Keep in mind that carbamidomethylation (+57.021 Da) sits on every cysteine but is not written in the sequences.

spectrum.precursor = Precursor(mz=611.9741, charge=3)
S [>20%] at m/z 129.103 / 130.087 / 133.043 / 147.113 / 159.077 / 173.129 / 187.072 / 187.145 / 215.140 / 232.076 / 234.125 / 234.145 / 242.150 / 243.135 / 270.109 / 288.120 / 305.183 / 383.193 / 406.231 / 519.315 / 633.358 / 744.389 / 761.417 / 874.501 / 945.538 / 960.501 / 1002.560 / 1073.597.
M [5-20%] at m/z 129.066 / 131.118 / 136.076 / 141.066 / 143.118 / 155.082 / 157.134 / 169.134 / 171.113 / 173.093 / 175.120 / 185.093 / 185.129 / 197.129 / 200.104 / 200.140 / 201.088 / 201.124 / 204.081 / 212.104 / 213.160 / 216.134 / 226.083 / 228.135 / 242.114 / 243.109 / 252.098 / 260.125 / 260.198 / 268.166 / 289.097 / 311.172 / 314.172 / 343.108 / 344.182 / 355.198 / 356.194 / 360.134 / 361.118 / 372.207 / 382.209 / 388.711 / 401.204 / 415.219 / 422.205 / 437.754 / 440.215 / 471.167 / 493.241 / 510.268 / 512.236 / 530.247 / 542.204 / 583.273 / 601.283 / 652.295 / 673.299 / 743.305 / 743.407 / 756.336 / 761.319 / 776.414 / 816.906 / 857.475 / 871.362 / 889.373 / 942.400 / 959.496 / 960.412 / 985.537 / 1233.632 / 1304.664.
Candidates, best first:
1. DATLEACAGALQNLTASK, probability 99%
Modified residues: only the fixed ones; Formula: C75H128N22O29S; Calculated mass: 1832.8938 Da; Mass error: +3.6 ppm; Bond coverage: 16 of 17; Neutral mass: 1832.900 Da
Identified fragments: 147.11 y1, 234.15 y2, 305.18 y3, 406.23 y4, 519.32 y5, 633.36 y6, 761.42 y7, 874.50 y8, 437.75 y8 2+, 945.54 y9, 1002.56 y10, 1073.60 y11, 1233.63 y12, 1304.66 y13, 187.07 b2, 288.12 b3, 401.20 b4, 530.25 b5, 601.28 b6, 761.32 b7, 889.37 b9, 960.41 b10, 129.10 y1-H2O, 130.09 y1-NH3, 216.13 y2-H2O, 743.41 y7-H2O, 744.39 y7-NH3, 372.21 y7-H2O 2+, 857.48 y8-NH3, 985.54 y10-NH3, 270.11 b3-H2O, 383.19 b4-H2O, 512.24 b5-H2O, 583.27 b6-H2O, 743.31 b7-H2O, 871.36 b9-H2O, 942.40 b10-H2O, 159.08 a2, 260.13 a3, 129.07 internal AG, 155.08 internal AT-H2O, 157.13 internal AL-CO, 173.09 internal AT, 185.13 internal AL, 187.15 internal TL-CO, 197.13 internal TL-H2O, 200.10 internal AGA, 200.14 internal NL-CO, 201.09 internal EA, 204.08 internal AC-CO, 215.14 internal TL, 228.14 internal NL, 232.08 internal AC, 242.15 internal LQ, 243.11 internal QN, 243.14 internal LE, 289.10 internal CAG, 314.17 internal LEA, 343.11 internal EAC-H2O, 344.18 internal TLE, 356.19 internal LQN, 360.13 internal ACAG, 361.12 internal EAC, 415.22 internal ATLE, 133.04 C(cam) immonium

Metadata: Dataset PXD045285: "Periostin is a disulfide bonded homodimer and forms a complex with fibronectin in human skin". The analysed material came from Homo sapiens. Experimental condition: material: pulmonary fibroblasts; fraction: gel band 7; extract: silver-stained gel band, in-gel tryptic digest. The peptides result from digestion with trypsin. The mass spectrometer used was Orbitrap Eclipse, with HCD as the fragmentation method.